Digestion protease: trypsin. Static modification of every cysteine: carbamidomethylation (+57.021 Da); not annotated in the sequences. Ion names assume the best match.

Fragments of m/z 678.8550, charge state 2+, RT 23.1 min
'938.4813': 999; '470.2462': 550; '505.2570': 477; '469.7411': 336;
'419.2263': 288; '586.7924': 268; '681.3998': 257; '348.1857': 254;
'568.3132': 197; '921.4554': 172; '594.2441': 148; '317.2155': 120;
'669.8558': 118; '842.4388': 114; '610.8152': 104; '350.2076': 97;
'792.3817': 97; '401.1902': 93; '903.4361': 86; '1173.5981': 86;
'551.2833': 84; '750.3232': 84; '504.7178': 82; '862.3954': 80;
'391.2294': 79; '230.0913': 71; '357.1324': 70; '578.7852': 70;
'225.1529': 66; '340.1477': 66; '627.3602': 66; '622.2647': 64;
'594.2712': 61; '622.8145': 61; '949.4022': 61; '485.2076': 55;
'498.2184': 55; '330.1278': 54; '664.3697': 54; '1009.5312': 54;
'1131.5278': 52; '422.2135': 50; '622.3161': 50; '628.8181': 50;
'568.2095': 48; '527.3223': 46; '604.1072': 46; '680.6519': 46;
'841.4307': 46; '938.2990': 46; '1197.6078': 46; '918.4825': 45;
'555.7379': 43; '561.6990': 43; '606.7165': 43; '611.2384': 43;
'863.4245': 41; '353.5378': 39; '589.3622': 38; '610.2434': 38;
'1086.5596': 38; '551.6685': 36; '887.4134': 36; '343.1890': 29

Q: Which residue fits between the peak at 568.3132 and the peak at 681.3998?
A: The separation is 113.0866, consistent with leucine or isoleucine (L/I) at residue mass 113.0841.

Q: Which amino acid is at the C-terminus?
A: K (lysine).

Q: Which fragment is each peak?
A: 317.2155 = y3 | 568.3132 = y5 | 681.3998 = y6 | 841.4307 = y7 | 938.4813 = y8 | 469.7411 = y8^2+ | 1009.5312 = y9 | 505.2570 = y9^2+ | 586.7924 = y10^2+ | 622.3161 = y11^2+ | 348.1857 = b3 | 419.2263 = b4 | 903.4361 = b8 | 551.2833 = y5-NH3 | 664.3697 = y6-NH3 | 921.4554 = y8-NH3 | 391.2294 = a4 | 669.8558 = p-H2O^2+ | 422.2135 = internal-INHG | 622.8145 = y11^2+ M+1

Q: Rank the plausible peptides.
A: {"IAYAPCINHGIK": "fairly confident, 95%"}

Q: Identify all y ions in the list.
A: y3, y5, y6, y7, y8, y9, y10 and y11.

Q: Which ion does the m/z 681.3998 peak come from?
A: The ion at m/z 681.3998 is y6, corresponding to the last 6 residues (INHGIK), charge 1+.